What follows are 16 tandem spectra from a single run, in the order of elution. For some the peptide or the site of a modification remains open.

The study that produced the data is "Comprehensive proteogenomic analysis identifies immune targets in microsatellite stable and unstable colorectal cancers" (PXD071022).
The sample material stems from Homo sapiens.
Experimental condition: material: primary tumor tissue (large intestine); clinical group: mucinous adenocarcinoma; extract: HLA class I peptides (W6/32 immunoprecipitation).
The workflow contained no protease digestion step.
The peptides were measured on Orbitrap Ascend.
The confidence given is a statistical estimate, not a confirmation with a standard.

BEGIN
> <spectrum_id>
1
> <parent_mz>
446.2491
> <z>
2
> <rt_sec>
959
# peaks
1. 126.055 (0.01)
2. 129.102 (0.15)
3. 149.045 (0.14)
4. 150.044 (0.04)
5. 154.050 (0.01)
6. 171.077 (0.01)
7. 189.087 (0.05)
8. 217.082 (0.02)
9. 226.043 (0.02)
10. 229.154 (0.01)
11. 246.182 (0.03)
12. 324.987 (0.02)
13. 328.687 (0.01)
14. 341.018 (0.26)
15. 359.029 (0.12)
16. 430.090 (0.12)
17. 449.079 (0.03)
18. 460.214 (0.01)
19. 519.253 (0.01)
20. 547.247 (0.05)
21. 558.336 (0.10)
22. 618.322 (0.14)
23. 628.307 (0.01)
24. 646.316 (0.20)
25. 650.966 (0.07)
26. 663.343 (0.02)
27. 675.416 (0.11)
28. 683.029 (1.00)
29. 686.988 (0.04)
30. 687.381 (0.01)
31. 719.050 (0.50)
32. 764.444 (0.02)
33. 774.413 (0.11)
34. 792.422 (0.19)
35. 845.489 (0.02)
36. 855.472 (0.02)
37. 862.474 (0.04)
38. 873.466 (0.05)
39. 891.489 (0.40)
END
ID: SESRSVKV
Reliability: 0.90
Molecular formula: C36H66N12O14 | Bond coverage: 5 of 7 | Measured neutral mass: 890.484 Da | Order not fixed by the main ion series: S1-E2, S3-R4
Annotation: 189.087 a2, 217.082 b2, 229.154 y2-NH3, 246.182 y2, 460.214 b4, 519.253 a5, 547.247 b5, 618.322 a6, 628.307 b6-H2O, 646.316 b6, 675.416 y6, 774.413 b7, 891.489 precursor

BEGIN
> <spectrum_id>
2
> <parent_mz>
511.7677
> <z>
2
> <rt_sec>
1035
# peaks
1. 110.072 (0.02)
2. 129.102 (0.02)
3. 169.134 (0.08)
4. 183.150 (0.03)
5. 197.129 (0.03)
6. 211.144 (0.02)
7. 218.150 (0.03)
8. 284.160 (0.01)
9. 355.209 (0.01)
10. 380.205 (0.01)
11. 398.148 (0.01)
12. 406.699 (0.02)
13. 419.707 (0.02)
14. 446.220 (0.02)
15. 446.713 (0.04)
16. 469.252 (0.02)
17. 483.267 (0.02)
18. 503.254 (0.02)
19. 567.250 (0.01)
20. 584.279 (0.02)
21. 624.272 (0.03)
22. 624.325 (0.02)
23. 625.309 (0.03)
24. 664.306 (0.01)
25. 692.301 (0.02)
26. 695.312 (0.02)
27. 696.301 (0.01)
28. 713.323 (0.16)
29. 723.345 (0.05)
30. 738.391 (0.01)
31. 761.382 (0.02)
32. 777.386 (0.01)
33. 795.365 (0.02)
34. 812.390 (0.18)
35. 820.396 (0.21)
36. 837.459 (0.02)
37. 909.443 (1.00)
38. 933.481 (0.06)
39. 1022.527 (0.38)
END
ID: IPVEDNHKA
Reliability: 0.99
Molecular formula: C44H71N13O15 | Bond coverage: 8 of 8 | Measured neutral mass: 1021.521 Da | Order not fixed by the main ion series: none
Annotation: 110.072 imm H, 169.134 int(PV-CO), 183.150 a2, 197.129 int(PV), 211.144 b2, 218.150 y2, 355.209 y3, 380.205 int(NHK), 406.699 y7++, 446.220 y8-H2O++, 446.713 y8-NH3++, 469.252 y4, 503.254 precursor-NH3++, 567.250 y5-NH3, 584.279 y5, 692.301 int(PVEDNH), 695.312 y6-H2O, 696.301 y6-NH3, 713.323 y6, 795.365 y7-NH3, 812.390 y7, 909.443 y8, 933.481 b8, 1022.527 precursor

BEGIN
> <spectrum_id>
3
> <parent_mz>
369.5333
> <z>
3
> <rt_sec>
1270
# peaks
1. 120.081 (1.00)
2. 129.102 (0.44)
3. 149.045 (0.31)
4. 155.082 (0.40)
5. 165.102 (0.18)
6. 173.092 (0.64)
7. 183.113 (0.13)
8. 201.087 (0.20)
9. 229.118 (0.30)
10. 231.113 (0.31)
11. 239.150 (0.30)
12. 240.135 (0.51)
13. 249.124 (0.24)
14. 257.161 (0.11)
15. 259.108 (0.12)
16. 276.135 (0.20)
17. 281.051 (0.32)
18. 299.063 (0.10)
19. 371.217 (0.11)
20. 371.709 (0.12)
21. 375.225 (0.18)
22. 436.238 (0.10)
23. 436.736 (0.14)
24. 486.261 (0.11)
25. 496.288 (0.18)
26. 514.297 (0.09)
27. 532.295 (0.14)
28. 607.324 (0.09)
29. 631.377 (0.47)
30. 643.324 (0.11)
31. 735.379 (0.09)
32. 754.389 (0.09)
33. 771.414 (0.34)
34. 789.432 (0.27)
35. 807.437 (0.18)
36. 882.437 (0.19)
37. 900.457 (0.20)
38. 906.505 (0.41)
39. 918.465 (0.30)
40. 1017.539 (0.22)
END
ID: AEFQKQKEV
Reliability: 0.90
Molecular formula: C49H79N13O16 | Bond coverage: 3 of 8 | Measured neutral mass: 1105.578 Da | Order not fixed by the main ion series: A1-E2, F3-Q4, K5-Q6, K7-V9
Annotation: 120.081 imm F, 173.092 a2, 201.087 b2, 229.118 y2-H2O, 371.217 y6-H2O++, 371.709 y6-NH3++, 375.225 y3, 486.261 y4-NH3, 514.297 int(KQKE), 631.377 y5, 906.505 y7, 1017.539 y8-H2O

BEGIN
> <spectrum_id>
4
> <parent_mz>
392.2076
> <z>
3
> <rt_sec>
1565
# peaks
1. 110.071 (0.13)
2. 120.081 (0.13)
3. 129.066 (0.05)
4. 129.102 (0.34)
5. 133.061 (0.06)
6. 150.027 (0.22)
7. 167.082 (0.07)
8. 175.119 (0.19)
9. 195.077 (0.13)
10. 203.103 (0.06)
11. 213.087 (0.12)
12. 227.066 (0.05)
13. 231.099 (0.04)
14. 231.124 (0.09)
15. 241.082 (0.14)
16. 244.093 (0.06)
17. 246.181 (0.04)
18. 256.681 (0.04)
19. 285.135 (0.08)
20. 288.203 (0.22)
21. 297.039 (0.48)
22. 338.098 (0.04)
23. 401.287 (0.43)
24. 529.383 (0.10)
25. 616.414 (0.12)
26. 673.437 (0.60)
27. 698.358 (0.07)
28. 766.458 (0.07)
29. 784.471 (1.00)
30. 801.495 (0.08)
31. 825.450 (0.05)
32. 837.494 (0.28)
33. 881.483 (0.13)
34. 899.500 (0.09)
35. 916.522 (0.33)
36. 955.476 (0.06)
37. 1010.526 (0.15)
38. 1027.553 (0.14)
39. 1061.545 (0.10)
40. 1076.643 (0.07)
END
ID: EEDQGSKLIR
Reliability: 0.99
Molecular formula: C48H83N15O19 | Bond coverage: 8 of 9 | Measured neutral mass: 1173.601 Da | Order not fixed by the main ion series: none
Annotation: 175.119 y1, 231.099 a2, 241.082 b2-H2O, 244.093 int(DQ), 256.681 y4-NH3++, 288.203 y2, 401.287 y3, 529.383 y4, 616.414 y5, 673.437 y6, 784.471 y7-NH3, 801.495 y7, 899.500 y8-NH3, 916.522 y8, 1027.553 y9-H2O

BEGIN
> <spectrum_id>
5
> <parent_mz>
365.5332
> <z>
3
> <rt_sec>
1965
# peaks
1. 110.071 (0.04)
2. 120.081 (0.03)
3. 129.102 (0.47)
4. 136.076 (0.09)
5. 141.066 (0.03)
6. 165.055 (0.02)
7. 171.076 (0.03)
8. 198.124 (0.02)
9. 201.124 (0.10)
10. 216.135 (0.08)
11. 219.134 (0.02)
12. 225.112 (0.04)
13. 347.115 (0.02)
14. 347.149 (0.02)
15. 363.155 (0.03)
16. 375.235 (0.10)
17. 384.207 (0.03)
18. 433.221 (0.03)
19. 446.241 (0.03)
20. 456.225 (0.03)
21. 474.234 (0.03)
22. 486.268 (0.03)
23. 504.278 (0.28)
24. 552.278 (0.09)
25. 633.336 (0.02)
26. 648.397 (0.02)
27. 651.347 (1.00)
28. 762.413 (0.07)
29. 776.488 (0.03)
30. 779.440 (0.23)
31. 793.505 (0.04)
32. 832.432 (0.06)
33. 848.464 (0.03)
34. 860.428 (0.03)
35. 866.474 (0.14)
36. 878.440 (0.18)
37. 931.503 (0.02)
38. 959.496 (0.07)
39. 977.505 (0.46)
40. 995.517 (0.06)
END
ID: VESKFERTV
Reliability: 0.99
Molecular formula: C48H79N13O16 | Bond coverage: 8 of 8 | Measured neutral mass: 1093.578 Da | Order not fixed by the main ion series: none
Annotation: 120.081 imm F, 198.124 int(SK-H2O), 201.124 a2, 216.135 int(SK), 219.134 y2, 375.235 y3, 433.221 int(FER), 486.268 y4-H2O, 504.278 y4, 633.336 y5-H2O, 651.347 y5, 762.413 y6-NH3, 779.440 y6, 848.464 y7-H2O, 866.474 y7, 959.496 b8-H2O, 977.505 b8, 995.517 y8

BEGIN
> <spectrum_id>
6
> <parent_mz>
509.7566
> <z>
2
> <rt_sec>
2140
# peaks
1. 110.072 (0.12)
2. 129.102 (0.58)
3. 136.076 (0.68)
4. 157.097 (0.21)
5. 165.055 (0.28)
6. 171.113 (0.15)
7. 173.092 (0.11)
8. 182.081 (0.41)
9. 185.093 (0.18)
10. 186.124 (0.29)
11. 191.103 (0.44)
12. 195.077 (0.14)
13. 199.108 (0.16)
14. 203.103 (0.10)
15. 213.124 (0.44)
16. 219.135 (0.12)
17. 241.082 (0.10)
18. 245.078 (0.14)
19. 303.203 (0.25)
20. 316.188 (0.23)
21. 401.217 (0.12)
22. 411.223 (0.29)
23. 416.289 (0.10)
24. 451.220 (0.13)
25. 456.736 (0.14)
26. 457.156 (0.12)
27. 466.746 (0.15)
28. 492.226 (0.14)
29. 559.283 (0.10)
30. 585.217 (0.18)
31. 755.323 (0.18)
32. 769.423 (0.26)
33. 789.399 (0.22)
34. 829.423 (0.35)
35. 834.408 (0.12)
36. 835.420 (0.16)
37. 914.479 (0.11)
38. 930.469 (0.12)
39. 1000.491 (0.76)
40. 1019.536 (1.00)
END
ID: QTDEEIGKV
Reliability: 0.90
Molecular formula: C42H71N11O18 | Bond coverage: 4 of 8 | Measured neutral mass: 1017.499 Da | Order not fixed by the main ion series: Q1-T2, D3-E5, G7-K8
Annotation: 303.203 y3, 416.289 y4, 451.220 b8++, 457.156 b4-NH3, 585.217 b5-H2O, 755.323 b7-H2O, 789.399 y7

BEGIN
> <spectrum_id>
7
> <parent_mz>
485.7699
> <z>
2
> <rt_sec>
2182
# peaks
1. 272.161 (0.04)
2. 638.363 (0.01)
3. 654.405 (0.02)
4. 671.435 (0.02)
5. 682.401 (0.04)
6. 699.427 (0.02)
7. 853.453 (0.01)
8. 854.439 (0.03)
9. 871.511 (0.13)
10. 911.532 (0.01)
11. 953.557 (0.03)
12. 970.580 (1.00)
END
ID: VERPGVTNV
Reliability: 0.90
Molecular formula: C41H71N13O14 | Bond coverage: 2 of 8 | Measured neutral mass: 969.525 Da | Order not fixed by the main ion series: V1-V6, T7-N8
Annotation: 638.363 b6, 853.453 b8, 854.439 y8-NH3

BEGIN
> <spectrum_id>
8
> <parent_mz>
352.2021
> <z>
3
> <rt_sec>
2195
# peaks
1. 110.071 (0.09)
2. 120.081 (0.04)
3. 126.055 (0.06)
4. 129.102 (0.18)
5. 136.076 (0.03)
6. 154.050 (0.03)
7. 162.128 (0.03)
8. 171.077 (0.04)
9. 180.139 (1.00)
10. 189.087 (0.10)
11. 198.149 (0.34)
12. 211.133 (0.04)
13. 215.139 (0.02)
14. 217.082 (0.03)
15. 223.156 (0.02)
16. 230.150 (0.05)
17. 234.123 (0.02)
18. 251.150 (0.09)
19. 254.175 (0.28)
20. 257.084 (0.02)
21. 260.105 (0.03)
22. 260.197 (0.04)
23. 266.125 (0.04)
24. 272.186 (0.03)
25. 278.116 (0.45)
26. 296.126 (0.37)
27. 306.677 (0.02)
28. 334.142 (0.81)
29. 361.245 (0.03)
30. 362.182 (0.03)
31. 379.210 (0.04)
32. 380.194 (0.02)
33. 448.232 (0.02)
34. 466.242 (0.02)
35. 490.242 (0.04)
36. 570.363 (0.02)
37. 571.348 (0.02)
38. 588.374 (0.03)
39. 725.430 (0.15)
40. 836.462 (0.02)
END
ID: SEIHQVTKI
Reliability: 0.90
Molecular formula: C46H79N13O15 | Bond coverage: 5 of 8 | Measured neutral mass: 1053.584 Da | Order not fixed by the main ion series: S1-E2, Q5-V6, K8-I9
Annotation: 110.071 imm H, 189.087 a2, 217.082 b2, 260.197 y2, 361.245 y3, 570.363 y5-H2O, 571.348 y5-NH3, 588.374 y5, 725.430 y6

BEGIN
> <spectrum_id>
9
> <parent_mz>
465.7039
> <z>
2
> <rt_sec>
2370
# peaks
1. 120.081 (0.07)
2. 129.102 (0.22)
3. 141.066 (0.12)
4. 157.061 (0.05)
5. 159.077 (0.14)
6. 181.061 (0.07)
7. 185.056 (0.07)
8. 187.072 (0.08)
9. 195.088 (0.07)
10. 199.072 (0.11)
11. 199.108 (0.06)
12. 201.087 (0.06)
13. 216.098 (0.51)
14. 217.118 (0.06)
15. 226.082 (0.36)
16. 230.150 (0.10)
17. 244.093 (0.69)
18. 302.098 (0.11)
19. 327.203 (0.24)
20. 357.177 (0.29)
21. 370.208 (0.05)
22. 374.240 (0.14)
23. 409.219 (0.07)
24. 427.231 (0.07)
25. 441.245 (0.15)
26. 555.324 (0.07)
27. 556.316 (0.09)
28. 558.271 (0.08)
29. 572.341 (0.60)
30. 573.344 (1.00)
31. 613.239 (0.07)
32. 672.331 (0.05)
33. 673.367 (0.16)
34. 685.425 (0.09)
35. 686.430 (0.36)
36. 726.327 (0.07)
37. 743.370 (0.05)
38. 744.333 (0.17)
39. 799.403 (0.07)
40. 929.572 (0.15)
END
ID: GEDAMGHTI
Reliability: 0.90
Molecular formula: C37H59N11O15S | Bond coverage: 5 of 8 | Measured neutral mass: 929.393 Da | Order not fixed by the main ion series: G1-E2, H7-I9
Annotation: 159.077 a2, 187.072 b2, 302.098 b3, 370.208 y3, 409.219 y4-H2O, 427.231 y4, 558.271 y5, 726.327 y7-H2O, 744.333 y7

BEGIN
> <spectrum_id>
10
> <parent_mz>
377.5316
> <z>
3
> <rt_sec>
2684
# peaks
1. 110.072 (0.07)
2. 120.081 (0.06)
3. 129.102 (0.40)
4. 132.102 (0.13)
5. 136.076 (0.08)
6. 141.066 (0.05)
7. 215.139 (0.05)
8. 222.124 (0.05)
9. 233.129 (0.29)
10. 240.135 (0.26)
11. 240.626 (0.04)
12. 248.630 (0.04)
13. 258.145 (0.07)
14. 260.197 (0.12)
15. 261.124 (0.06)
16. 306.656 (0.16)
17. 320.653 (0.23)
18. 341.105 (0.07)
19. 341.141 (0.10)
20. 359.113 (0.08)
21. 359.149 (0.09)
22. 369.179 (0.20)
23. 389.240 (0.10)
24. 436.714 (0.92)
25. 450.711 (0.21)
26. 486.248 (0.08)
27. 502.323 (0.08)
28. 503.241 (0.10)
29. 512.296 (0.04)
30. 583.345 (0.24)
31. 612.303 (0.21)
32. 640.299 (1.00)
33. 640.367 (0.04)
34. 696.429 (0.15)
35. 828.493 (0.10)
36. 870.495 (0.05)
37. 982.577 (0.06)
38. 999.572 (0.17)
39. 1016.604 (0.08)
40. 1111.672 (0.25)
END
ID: MRSQHPYVL
Reliability: 0.99
Molecular formula: C50H79N15O13S | Bond coverage: 5 of 8 | Measured neutral mass: 1129.573 Da | Order not fixed by the main ion series: M1-Q4
Annotation: 110.072 imm H, 132.102 y1, 136.076 imm Y, 320.653 b5++, 369.179 b6++, 450.711 b7++, 503.241 b4, 612.303 a5, 640.299 b5

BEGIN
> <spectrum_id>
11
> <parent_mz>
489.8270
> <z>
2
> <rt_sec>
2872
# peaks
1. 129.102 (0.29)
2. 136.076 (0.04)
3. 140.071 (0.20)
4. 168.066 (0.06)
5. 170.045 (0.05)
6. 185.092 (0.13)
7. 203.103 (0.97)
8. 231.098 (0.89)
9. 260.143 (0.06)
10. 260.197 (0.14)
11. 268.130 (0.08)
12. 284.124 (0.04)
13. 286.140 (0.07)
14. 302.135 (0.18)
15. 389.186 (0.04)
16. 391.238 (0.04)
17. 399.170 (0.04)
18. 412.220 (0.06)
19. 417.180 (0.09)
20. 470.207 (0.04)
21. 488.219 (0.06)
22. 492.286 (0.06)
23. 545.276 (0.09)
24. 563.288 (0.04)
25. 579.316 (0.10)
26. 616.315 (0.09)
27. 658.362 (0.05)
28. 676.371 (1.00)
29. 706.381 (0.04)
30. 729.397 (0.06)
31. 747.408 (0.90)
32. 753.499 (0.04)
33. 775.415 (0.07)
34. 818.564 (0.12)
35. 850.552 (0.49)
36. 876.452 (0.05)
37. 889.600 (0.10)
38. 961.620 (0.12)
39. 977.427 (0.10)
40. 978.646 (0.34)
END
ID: KPLRPILAA
Reliability: 0.90
Molecular formula: C46H83N13O10 | Bond coverage: 4 of 8 | Measured neutral mass: 977.639 Da | Order not fixed by the main ion series: L3-L7
Annotation: 753.499 y7, 818.564 b7, 850.552 y8, 889.600 b8, 978.646 precursor

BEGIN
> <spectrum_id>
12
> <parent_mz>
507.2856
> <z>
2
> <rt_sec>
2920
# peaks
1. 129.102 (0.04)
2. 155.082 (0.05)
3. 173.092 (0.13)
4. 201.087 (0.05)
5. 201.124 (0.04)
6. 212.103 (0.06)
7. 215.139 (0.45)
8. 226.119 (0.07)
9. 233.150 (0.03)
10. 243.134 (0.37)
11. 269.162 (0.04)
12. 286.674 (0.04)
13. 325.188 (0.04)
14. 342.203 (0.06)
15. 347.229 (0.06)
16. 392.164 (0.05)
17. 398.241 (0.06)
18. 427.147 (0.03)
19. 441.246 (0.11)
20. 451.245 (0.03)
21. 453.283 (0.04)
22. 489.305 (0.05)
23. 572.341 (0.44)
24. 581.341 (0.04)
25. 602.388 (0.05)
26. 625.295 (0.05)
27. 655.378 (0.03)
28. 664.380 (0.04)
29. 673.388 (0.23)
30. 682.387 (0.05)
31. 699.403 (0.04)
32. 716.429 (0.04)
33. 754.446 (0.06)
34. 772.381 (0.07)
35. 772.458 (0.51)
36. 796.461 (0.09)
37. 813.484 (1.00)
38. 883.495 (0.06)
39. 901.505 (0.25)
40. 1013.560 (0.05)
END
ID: AEPNLKQTI
Reliability: 0.99
Molecular formula: C44H76N12O15 | Bond coverage: 5 of 8 | Measured neutral mass: 1012.557 Da | Order not fixed by the main ion series: A1-E2, K6-Q7, T8-I9
Annotation: 173.092 a2, 201.087 b2, 215.139 y2-H2O, 233.150 y2, 325.188 int(PNL), 398.241 y7-H2O++, 453.283 int(PNLK), 489.305 y4, 581.341 int(PNLKQ), 602.388 y5, 682.387 int(PNLKQT), 699.403 y6-NH3, 716.429 y6, 796.461 y7-NH3, 813.484 y7, 1013.560 precursor
Apparently also in the isolation window: IEVTPQSKI, charge 2, m/z 507.80; its peaks: 243.134 b2, 342.203 b3, 347.229 y3, 572.341 y5, 673.388 y6, 772.458 y7, 883.495 b8, 901.505 y8

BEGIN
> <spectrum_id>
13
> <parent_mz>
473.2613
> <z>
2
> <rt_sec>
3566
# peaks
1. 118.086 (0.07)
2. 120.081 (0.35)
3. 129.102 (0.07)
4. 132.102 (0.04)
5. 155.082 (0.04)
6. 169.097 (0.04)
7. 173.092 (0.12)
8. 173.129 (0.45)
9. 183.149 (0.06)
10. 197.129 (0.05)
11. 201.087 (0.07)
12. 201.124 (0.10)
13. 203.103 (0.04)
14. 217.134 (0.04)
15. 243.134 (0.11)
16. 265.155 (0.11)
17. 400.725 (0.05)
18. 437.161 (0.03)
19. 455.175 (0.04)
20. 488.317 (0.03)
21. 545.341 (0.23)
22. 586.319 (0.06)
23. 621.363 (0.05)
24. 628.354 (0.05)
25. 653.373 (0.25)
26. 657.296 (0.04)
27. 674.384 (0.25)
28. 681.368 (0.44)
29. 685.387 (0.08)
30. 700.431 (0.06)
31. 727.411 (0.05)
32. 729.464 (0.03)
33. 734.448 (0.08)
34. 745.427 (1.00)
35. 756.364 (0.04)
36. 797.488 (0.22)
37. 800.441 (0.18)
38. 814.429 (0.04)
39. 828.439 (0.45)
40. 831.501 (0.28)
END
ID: AEGPRAVFV
Reliability: 0.90
Molecular formula: C43H68N12O12 | Bond coverage: 3 of 8 | Measured neutral mass: 944.508 Da | Order not fixed by the main ion series: A1-E2, G3-V7
Annotation: 118.086 y1, 120.081 imm F, 155.082 int(GP), 173.092 a2, 201.087 b2, 265.155 y2, 653.373 a7, 681.368 b7, 800.441 a8, 828.439 b8

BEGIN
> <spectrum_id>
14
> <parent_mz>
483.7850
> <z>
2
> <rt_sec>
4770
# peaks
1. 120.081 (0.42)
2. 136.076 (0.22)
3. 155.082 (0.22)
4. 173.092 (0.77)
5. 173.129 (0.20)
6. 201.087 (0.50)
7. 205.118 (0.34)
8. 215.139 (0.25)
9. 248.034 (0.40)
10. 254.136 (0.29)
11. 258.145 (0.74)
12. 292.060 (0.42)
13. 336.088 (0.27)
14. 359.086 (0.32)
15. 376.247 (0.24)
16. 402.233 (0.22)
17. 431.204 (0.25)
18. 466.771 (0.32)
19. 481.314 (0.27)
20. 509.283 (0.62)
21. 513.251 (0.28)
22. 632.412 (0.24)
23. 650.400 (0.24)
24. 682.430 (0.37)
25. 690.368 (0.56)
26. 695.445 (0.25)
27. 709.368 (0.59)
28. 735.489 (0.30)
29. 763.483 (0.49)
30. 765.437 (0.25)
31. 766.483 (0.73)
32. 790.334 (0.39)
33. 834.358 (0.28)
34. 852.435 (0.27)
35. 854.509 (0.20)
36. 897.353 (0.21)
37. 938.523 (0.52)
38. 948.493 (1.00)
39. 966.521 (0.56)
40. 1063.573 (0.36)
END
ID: AEATIILHV
Reliability: 0.90
Molecular formula: C44H75N11O13 | Bond coverage: 3 of 8 | Measured neutral mass: 965.555 Da | Order not fixed by the main ion series: A1-E2, T4-I5, I6-V9
Annotation: 173.092 a2, 201.087 b2, 481.314 y4, 695.445 y6, 766.483 y7

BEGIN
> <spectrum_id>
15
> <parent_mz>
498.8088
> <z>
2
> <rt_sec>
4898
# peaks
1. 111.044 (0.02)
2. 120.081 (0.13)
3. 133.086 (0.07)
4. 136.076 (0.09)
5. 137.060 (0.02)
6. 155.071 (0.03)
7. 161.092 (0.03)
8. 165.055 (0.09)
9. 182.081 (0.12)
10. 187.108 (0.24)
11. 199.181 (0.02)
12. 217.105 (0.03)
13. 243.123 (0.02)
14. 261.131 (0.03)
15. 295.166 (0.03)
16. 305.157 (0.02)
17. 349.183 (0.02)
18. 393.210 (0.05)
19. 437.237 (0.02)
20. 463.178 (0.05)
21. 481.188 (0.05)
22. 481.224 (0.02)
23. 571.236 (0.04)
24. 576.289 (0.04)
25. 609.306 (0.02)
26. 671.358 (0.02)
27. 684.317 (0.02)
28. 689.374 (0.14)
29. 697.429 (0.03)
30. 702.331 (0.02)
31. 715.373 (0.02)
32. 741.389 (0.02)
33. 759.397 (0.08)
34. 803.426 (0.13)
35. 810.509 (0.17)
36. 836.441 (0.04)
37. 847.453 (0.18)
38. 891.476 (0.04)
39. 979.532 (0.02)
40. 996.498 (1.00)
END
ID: KSVLPTAIPA
Reliability: 0.25
Alternative assignments: LSVAALAALPA, probability 0.20
The fragments do not clearly separate these candidates.
Measured neutral mass: 995.603 Da
Annotation for the first candidate: 187.108 y2, 697.429 b7, 810.509 b8

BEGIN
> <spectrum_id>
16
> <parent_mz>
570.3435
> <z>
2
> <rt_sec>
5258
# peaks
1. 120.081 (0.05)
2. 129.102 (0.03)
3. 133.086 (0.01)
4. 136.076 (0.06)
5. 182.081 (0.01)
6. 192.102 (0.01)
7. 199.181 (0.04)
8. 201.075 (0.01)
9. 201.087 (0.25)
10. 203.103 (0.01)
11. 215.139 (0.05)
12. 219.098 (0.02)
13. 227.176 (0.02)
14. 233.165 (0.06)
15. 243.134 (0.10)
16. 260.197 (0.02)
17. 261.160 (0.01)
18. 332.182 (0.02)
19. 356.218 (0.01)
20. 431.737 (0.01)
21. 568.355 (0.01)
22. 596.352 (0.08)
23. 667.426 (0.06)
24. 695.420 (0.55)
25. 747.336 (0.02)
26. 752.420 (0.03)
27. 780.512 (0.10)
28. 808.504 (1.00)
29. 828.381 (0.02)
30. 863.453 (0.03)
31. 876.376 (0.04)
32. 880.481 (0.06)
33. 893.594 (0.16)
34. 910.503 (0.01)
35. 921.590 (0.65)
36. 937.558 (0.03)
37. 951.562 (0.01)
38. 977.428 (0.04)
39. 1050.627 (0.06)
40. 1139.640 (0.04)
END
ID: RPGTALVLLEA
Reliability: 0.99
Molecular formula: C51H90N14O15 | Bond coverage: 5 of 10 | Measured neutral mass: 1138.672 Da | Order not fixed by the main ion series: R1-L6
Annotation: 199.181 int(LL-CO), 201.087 y2-H2O, 215.139 int(LE-CO), 219.098 y2, 227.176 int(LL), 243.134 int(LE), 332.182 y3, 356.218 int(LLE), 568.355 a6, 596.352 b6, 667.426 a7, 695.420 b7, 780.512 a8, 808.504 b8, 893.594 a9, 921.590 b9, 1050.627 b10